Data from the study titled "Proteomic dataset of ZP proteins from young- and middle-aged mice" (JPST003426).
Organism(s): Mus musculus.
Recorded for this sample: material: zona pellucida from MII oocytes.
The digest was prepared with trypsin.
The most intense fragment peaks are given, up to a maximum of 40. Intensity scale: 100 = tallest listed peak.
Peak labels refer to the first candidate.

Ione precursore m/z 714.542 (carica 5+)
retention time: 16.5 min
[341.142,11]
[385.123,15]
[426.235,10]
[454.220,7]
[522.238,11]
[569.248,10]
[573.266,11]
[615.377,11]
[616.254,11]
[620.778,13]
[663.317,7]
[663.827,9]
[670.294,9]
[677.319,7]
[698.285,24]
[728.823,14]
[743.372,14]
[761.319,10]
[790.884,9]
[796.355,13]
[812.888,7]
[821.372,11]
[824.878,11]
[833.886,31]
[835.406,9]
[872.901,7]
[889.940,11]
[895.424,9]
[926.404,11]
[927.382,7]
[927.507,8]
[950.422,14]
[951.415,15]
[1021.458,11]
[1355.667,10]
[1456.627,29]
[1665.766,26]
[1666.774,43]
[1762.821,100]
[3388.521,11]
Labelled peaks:
821.372 y6
950.422 y7 +E
1021.458 y8 +A
1665.766 y14
1762.821 y15 +P
385.123 b3 +SHC[Carbamidomethyl]
569.248 b5 +IA
698.285 b6 +E
926.404 b8 +VE
620.778 b11(2+) +KDA
677.319 b12(2+) +I
824.878 y14-NH3(2+)
872.901 y15-H2O(2+)
895.424 b16-NH3(2+)
670.294 a6
341.142 internal PEN
1666.774 y14 M+1
Proposed sequence: SHC[Carbamidomethyl]IAEVEKDAIPENLPPLTADFAEDK[Carbamidomethyl]DVC[Carbamidomethyl]K
Assignment confidence: very low
Other candidates: SHC[Carbamidomethyl]IAEVEKDAIPENLPPLTADFAED[Carbamidomethyl]KDVC[Carbamidomethyl]K (very low); SHC[Carbamidomethyl]IAEVEKDAIPENLPPLTADFAEDKD[Carbamidomethyl]VC[Carbamidomethyl]K (very low)
The fragments leave the site open.
Measured neutral mass: 3567.674 Da